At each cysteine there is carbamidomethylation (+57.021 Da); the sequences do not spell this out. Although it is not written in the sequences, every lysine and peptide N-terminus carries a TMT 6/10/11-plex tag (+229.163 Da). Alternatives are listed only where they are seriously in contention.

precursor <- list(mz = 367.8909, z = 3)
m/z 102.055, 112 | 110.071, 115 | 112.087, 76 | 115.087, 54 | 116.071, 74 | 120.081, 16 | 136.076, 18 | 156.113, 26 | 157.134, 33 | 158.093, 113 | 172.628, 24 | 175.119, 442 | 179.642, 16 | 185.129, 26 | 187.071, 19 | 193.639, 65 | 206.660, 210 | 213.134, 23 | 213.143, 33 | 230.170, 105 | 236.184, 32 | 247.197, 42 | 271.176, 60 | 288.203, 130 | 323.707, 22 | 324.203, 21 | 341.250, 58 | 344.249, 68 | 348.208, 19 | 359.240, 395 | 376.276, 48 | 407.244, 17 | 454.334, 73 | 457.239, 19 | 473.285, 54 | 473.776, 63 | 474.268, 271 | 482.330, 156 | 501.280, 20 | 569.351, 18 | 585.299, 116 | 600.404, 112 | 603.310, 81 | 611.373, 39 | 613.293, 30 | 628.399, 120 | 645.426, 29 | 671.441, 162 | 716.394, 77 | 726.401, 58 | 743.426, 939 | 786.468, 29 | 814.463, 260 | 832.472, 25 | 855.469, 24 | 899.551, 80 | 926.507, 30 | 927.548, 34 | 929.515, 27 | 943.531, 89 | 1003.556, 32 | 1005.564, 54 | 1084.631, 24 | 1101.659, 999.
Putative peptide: RLEDALR [medium, 80%]; else RLEDAIR [very low, 15%]
The I/L forms fit the peaks equally well.
Matched peaks under the best match:
- 1101.66: precursor
- 743.43: b4
- 175.12: y1
- 359.24: y3
- 474.27: y4
- 814.46: b5
- 482.33: b2-17
- 288.20: y2
- 628.40: b3
- 585.30: y5-18
- 158.09: y1-17
- 102.06: Imm-E
- 600.40: a3
- 230.17: cleaved tag
- 603.31: y5
- 899.55: a6
- 716.39: y6
- 112.09: Imm-R-17
- 193.64: b1^2
- 271.18: y2-17
- 726.40: b4-17
- 611.37: b3-17
- 927.55: b6
- 157.13: internal-AL-28
- 786.47: a5
- 185.13: internal-AL
- 187.07: internal-DA
- 457.24: y4-17

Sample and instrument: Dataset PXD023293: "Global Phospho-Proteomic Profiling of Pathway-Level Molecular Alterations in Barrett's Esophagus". Species: Homo sapiens. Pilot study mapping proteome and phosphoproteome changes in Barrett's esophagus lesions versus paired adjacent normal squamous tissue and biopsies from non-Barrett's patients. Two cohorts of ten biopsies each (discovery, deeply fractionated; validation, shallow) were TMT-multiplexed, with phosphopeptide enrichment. Proteolysis: trypsin. The peptides were measured on Q Exactive HF-X. Note that fragments of known charge are reported as if singly charged.